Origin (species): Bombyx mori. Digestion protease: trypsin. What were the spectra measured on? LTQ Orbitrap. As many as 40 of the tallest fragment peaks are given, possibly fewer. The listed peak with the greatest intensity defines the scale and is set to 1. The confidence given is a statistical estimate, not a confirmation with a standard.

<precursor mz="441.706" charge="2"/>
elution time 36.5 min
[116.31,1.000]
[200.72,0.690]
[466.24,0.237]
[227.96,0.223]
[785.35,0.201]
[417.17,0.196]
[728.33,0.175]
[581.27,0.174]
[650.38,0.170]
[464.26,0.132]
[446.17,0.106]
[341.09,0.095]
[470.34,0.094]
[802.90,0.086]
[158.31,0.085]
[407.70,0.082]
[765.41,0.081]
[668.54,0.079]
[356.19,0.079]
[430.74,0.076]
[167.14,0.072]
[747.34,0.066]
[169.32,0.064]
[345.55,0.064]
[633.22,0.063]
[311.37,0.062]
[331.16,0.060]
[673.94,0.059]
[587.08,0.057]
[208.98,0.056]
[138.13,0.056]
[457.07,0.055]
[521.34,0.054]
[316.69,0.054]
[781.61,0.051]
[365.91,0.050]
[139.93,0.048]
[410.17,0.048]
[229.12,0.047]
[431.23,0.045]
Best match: PGFDSFGR
Reliability: very strong
Modifications: none
Chemical formula: C40H55N11O12
Calculated monoisotopic mass: 881.4032 Da
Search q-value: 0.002
Stretches of unproven order: S5-R8
Interpreted peaks:
  466.24 y(4)
  785.35 y(7)
  417.17 b(4)
  728.33 y(6)
  581.27 y(5)